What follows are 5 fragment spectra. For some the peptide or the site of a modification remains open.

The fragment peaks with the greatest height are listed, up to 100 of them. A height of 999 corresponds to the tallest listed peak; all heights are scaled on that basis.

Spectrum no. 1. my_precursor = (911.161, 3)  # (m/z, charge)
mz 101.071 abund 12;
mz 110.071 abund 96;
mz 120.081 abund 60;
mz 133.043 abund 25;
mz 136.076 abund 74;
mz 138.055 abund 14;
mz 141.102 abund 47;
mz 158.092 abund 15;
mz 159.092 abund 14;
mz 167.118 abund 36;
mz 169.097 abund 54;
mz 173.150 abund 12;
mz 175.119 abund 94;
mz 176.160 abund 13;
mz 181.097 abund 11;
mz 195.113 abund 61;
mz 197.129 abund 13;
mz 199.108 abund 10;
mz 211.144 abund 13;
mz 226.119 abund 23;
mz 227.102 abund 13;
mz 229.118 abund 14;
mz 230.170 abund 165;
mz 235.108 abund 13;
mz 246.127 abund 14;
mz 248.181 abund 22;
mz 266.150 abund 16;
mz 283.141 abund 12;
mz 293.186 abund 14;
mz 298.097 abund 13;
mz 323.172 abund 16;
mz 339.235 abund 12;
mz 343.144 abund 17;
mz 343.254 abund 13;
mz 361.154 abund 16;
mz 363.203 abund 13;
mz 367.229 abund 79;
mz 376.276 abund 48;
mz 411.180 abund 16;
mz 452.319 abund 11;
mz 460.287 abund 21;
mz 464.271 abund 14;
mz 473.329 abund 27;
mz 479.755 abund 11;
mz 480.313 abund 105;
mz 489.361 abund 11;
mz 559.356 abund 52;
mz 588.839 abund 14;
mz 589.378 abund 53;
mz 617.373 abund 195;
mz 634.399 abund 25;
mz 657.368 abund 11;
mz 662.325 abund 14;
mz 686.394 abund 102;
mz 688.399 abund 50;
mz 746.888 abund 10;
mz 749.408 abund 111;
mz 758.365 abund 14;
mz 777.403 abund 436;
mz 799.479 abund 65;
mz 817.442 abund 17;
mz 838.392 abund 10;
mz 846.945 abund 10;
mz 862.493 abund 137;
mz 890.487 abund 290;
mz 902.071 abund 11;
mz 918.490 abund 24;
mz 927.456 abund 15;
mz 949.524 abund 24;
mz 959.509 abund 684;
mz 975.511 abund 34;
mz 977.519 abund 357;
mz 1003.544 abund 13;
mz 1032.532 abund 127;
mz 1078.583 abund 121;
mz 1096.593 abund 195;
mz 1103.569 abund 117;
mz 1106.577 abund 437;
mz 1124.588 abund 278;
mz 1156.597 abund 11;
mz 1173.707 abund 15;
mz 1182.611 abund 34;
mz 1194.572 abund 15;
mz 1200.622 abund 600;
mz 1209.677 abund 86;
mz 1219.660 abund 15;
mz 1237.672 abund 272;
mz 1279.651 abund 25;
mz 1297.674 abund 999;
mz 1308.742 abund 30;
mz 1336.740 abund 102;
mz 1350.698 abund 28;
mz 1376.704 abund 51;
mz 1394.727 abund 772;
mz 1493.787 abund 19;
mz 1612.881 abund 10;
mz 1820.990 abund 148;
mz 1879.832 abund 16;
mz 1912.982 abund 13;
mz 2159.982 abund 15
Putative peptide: [+229.1629]-HLHC[+57.0215]ISFLVPPPAGGTEEVATIR with an M+1 precursor, probability 99%
PTMs: a TMT 6/10/11-plex tag on the N-terminus and carbamidomethylation on C4 | Backbone bonds with an ion: 20 of 22 | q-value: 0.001 | From protein: Alpha-2-macroglobulin-like protein 1 (A2ML1, A8K2U0) | Protein positions: 75-97 | Observed mass: 2730.461 Da (M+1 peak)
Labelled peaks: 175.119 [y1]; 460.287 [y4]; 559.356 [y5]; 688.399 [y6]; 817.442 [y7]; 918.490 [y8]; 975.511 [y9]; 1032.532 [y10]; 1103.569 [y11]; 1200.622 [y12]; 1297.674 [y13]; 1394.727 [y14]; 1493.787 [y15]; 367.229 [b1]; 480.313 [b2]; 617.373 [b3]; 777.403 [b4]; 890.487 [b5]; 977.519 [b6]; 1124.588 [b7]; 1237.672 [b8]; 1336.740 [b9]; 158.092 [y1-NH3]; 959.509 [b6-H2O]; 1106.577 [b7-H2O]; 1219.660 [b8-H2O]; 339.235 [a1]; 452.319 [a2]; 589.378 [a3]; 749.408 [a4]; 862.493 [a5]; 949.524 [a6]; 1096.593 [a7]; 1209.677 [a8]; 1308.742 [a9]; 141.102 [int. PA-CO]; 167.118 [int. PP-CO]; 169.097 [int. PA]; 195.113 [int. PP]; 197.129 [int. VP]; 226.119 [int. PAG]; 229.118 [int. EV]; 235.108 [int. SF]; 266.150 [int. PPA]; 283.141 [int. PAGG]; 298.097 [int. HC[+57.0215]]; 323.172 [int. PPAG]; 343.144 [int. C[+57.0215]IS-H2O]; 361.154 [int. C[+57.0215]IS]; 363.203 [int. PPPA]; 411.180 [int. LHC[+57.0215]]; 110.071 [immonium H]; 120.081 [immonium F]; 133.043 [immonium C(cam)]; 230.170 [tag ion]

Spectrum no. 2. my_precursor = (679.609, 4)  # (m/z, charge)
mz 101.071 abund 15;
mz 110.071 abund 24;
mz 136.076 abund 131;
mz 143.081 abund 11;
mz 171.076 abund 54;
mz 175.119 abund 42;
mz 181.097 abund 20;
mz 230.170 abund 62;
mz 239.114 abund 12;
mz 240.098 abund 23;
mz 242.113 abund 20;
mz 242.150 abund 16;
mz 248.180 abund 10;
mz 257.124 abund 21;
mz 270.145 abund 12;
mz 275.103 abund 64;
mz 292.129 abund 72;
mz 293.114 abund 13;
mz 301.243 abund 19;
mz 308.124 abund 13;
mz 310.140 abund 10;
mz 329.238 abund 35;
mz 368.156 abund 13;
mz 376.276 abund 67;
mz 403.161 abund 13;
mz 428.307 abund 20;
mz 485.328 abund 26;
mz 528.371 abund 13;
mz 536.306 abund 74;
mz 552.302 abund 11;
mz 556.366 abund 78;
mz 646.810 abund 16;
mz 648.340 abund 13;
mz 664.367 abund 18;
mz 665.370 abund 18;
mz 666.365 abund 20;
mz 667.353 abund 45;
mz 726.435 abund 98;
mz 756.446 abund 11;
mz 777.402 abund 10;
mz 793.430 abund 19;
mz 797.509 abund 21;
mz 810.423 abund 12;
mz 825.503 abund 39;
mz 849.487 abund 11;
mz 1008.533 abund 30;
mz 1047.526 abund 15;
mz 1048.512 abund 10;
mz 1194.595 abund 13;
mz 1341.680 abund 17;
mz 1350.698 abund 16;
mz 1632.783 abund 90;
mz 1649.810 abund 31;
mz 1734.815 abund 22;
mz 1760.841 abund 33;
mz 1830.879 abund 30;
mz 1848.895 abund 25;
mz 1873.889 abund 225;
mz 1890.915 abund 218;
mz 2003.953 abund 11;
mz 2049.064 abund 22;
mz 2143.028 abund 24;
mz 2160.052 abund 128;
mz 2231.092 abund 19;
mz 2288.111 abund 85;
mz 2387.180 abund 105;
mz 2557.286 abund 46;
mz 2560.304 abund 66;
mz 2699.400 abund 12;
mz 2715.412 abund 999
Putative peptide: [+229.1629]-VVGAP[+15.9949]GVP[+15.9949]GAP[+15.9949]GERGEQGRP[+15.9949]GPAGPR, probability 65%
Observed mass: 2714.407 Da
Labelled peaks: 175.119 [y1]; 667.353 [y7]; 1008.533 [y10]; 1194.595 [y12]; 1350.698 [y13]; 1649.810 [y16]; 1890.915 [y19]; 2160.052 [y22]; 2231.092 [y23]; 2288.111 [y24]; 329.238 [b1]; 428.307 [b2]; 485.328 [b3]; 556.366 [b4]; 726.435 [b6]; 825.503 [b7]; 2049.064 [b19]; 1632.783 [y16-NH3]; 1760.841 [y18-NH3]; 1873.889 [y19-NH3]; 2143.028 [y22-NH3]; 301.243 [a1]; 528.371 [a4]; 797.509 [a7]; 2715.412 [p]; 242.113 [int. GAP[+15.9949]]; 270.145 [int. P[+15.9949]GV]; 101.071 [immonium Q]; 230.170 [tag ion]

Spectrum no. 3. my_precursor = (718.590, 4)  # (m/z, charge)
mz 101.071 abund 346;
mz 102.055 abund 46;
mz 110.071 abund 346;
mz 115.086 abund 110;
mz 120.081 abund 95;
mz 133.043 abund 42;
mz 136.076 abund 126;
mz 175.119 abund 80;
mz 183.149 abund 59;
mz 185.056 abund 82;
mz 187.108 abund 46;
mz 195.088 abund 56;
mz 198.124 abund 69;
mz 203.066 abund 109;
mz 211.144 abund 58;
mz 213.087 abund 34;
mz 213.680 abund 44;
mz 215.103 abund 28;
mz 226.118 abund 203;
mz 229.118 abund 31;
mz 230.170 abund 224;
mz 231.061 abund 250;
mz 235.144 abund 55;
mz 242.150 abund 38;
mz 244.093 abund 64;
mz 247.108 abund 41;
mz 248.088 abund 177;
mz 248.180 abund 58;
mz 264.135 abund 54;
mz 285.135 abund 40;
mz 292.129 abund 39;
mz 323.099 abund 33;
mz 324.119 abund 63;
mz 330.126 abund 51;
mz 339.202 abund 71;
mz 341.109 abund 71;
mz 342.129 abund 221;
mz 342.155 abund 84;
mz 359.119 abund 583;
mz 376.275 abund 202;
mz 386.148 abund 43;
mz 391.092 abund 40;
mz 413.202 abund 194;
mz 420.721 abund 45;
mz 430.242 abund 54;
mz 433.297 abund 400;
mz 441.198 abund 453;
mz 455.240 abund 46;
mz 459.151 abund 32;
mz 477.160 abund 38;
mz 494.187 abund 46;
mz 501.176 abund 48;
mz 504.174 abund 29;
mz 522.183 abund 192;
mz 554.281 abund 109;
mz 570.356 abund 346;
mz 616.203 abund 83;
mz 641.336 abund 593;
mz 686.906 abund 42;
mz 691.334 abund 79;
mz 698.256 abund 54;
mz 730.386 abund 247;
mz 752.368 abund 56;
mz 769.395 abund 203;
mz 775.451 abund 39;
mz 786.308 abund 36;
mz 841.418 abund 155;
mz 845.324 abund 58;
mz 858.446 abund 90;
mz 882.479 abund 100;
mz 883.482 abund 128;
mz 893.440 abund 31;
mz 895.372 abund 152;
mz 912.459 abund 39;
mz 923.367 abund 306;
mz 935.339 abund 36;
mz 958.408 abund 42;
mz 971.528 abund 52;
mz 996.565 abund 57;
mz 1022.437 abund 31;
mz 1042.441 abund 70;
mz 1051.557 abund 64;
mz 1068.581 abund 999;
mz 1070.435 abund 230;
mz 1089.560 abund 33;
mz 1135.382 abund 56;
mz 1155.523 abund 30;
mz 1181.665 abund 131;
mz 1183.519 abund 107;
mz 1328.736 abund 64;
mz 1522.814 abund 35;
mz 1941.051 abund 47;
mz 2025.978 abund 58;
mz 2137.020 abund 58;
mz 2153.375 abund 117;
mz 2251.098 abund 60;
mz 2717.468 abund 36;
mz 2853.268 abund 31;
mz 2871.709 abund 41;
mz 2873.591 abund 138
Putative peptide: DDQYVPQC[+57.0215]DDLGHFIPLQC[+57.0215]HGK[+229.1629], probability 99%
PTMs: carbamidomethylation on C8, carbamidomethylation on C19 and a TMT 6/10/11-plex tag on K22 | Backbone bonds with an ion: 15 of 21 | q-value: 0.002 | From protein: Nidogen-2 (NID2, Q14112) | Protein positions: 1036-1057 | Observed mass: 2870.331 Da
Labelled peaks: 376.275 [y1]; 433.297 [y2]; 570.356 [y3]; 730.386 [y4]; 858.446 [y5]; 971.528 [y6]; 1068.581 [y7]; 1181.665 [y8]; 1328.736 [y9]; 1522.814 [y11]; 2025.978 [y15]; 2251.098 [y17]; 231.061 [b2]; 359.119 [b3]; 522.183 [b4]; 841.418 [y5-NH3]; 1051.557 [y7-NH3]; 2137.020 [y16-NH3]; 341.109 [b3-H2O]; 504.174 [b4-H2O]; 203.066 [a2]; 494.187 [a4]; 183.149 [int. IP-CO]; 195.088 [int. GH]; 198.124 [int. PQ-CO]; 211.144 [int. IP]; 226.118 [int. PQ]; 229.118 [int. DL]; 242.150 [int. LQ]; 244.093 [int. DQ]; 264.135 [int. QY-CO]; 285.135 [int. HF]; 292.129 [int. QY]; 339.202 [int. PLQ]; 342.155 [int. GHF]; 386.148 [int. PQC[+57.0215]]; 391.092 [int. C[+57.0215]DD]; 455.240 [int. LGHF]; 501.176 [int. PQC[+57.0215]D]; 616.203 [int. PQC[+57.0215]DD]; 101.071 [immonium Q]; 110.071 [immonium H]; 120.081 [immonium F]; 133.043 [immonium C(cam)]; 136.076 [immonium Y]; 230.170 [tag ion]

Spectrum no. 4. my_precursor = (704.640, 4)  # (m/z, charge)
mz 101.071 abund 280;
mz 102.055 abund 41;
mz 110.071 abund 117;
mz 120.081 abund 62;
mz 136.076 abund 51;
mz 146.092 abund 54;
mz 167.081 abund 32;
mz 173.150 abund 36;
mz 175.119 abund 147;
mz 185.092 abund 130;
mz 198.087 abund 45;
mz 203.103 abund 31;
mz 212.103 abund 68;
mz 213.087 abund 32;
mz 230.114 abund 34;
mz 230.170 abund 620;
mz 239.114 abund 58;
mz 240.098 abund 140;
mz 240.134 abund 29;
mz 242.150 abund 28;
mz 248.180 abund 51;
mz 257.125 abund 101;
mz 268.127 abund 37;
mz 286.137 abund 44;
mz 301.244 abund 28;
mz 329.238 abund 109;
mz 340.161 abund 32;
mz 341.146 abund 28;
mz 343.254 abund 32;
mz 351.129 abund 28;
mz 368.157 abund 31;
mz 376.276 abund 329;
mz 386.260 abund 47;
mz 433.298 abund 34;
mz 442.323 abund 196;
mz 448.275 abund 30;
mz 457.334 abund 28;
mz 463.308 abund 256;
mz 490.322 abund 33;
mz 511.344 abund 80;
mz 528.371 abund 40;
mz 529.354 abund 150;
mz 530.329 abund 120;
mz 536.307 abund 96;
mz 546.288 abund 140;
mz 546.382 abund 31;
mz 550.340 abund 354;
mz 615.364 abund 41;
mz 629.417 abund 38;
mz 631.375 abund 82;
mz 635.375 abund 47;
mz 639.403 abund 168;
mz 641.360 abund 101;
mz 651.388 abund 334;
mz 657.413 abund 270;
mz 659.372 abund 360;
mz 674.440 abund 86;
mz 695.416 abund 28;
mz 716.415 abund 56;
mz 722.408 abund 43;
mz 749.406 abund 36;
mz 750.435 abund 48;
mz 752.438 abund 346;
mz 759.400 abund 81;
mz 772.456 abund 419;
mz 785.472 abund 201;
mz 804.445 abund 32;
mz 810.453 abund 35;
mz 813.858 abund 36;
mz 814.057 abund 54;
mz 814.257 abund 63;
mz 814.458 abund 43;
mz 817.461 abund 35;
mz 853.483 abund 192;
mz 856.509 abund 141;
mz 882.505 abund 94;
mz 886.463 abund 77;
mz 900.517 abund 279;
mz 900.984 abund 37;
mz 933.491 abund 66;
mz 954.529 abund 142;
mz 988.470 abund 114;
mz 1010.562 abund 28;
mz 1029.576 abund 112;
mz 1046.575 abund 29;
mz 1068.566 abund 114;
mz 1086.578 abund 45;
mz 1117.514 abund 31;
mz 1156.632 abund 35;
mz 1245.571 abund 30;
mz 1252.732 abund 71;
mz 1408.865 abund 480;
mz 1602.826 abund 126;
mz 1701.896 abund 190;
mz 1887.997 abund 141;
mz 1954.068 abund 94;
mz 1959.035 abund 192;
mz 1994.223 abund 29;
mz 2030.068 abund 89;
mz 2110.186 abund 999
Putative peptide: [+229.1629]-VLSQQAASVVK[+229.1629]QEGGDNDLIER with an M+1 precursor, probability 99%
PTMs: a TMT 6/10/11-plex tag on the N-terminus and a TMT 6/10/11-plex tag on K11 | Backbone bonds with an ion: 16 of 21 | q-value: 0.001 | From protein: Adenylosuccinate lyase (ADSL, P30566) | Protein positions: 405-426 | Observed mass: 2814.531 Da (M+1 peak)
Labelled peaks: 175.119 [y1]; 530.329 [y4]; 759.400 [y6]; 988.470 [y9]; 1117.514 [y10]; 1245.571 [y11]; 1602.826 [y12]; 1701.896 [y13]; 900.984 [y14^2]; 1887.997 [y15]; 1959.035 [y16]; 2030.068 [y17]; 329.238 [b1]; 442.323 [b2]; 529.354 [b3]; 657.413 [b4]; 785.472 [b5]; 856.509 [b6]; 511.344 [b3-H2O]; 639.403 [b4-H2O]; 301.244 [a1]; 629.417 [a4]; 212.103 [int. AAS-H2O]; 230.114 [int. AAS]; 615.364 [int. K[+229.1629]QE]; 101.071 [immonium Q]; 102.055 [immonium E]; 230.170 [tag ion]

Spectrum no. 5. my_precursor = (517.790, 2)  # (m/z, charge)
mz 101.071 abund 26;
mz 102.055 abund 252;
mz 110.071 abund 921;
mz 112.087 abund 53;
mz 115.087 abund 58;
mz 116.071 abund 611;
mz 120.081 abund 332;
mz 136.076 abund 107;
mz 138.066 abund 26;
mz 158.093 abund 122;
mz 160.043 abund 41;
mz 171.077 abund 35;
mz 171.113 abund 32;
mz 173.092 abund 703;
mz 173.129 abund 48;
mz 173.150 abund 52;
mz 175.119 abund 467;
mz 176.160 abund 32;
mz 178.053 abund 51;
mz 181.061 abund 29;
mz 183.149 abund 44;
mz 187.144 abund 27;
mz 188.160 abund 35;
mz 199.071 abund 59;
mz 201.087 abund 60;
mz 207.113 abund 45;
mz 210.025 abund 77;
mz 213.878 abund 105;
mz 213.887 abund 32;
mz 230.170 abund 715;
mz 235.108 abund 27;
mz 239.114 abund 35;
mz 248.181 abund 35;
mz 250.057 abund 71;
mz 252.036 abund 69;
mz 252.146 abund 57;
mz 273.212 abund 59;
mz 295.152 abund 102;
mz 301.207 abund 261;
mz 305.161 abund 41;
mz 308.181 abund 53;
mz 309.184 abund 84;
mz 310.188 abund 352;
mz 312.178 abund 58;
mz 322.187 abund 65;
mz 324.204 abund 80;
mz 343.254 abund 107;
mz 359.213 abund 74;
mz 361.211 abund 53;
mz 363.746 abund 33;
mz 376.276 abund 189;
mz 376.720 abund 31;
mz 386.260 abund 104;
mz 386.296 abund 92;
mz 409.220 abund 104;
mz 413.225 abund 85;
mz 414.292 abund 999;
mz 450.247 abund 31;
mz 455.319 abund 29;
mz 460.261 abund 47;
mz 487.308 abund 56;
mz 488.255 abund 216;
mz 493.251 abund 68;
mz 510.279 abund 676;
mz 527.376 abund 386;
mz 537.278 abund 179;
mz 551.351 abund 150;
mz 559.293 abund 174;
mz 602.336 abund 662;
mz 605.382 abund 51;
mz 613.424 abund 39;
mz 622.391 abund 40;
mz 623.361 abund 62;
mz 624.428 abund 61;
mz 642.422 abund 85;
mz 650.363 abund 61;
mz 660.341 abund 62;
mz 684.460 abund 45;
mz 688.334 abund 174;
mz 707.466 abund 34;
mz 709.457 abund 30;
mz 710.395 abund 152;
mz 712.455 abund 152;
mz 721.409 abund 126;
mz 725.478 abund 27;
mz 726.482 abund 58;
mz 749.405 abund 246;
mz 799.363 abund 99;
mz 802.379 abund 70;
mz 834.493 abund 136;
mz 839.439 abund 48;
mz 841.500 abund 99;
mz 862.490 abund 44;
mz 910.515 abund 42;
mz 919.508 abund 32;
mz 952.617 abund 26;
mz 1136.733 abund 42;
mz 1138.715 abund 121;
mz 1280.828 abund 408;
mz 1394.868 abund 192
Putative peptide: K[+229.1629]EDFLGP, probability 40%
Observed mass: 1033.565 Da
Labelled peaks: 116.071 [y1]; 173.092 [y2]; 487.308 [b2]; 602.336 [b3]; 749.405 [b4]; 862.490 [b5]; 919.508 [b6]; 460.261 [b6^2]; 721.409 [a4]; 834.493 [a5]; 102.055 [immonium E]; 120.081 [immonium F]; 230.170 [tag ion]

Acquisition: Source organism: Homo sapiens. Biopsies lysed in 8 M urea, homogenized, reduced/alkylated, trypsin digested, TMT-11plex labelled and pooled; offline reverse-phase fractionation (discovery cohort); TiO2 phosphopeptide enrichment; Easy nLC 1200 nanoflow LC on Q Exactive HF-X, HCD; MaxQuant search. Enzyme: trypsin. MS instrument: Q Exactive HF-X. Note that fragments of known charge are reported as if singly charged.